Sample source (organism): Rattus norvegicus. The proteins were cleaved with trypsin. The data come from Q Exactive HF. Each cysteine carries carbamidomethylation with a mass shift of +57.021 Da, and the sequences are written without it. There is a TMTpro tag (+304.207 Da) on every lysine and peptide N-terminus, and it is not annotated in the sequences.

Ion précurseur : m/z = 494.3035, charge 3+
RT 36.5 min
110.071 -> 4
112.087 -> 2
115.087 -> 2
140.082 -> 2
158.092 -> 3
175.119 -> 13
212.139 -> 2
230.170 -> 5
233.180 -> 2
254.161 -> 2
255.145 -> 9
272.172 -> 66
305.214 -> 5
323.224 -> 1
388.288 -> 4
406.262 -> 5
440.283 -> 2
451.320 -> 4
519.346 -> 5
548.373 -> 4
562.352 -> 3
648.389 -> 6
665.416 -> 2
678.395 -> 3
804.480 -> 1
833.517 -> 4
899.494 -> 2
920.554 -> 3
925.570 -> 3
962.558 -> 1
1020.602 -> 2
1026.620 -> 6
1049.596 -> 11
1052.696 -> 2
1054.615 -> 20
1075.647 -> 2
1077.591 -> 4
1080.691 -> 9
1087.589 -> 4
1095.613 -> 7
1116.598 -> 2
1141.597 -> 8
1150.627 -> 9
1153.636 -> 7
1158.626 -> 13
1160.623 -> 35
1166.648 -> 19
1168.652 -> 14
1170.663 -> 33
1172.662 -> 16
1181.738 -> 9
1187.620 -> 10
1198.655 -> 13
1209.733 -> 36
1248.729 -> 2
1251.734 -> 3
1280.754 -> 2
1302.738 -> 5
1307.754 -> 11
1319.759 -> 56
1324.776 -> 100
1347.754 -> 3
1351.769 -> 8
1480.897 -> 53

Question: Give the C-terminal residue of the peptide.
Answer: Arginine, symbol R.

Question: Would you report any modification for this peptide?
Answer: No, nothing to report.

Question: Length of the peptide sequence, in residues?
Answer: The peptide is 7 residues long.

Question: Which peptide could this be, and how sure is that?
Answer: TLEKEPR
Confidence: 99%

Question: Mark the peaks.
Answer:
  112.087 immonium R-17
  158.092 y1-17
  175.119 y1
  254.161 y2-18
  255.145 y2-17
  272.172 y2
  305.214 whole tag
  406.262 b1
  519.346 b2
  648.389 b3
  804.480 internal LEKE
  833.517 y4
  962.558 y5
  1052.696 a4
  1075.647 y6
  1080.691 b4
  1181.738 a5
  1209.733 b5
  1480.897 precursor

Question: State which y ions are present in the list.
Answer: y1, y2, y4, y5 and y6.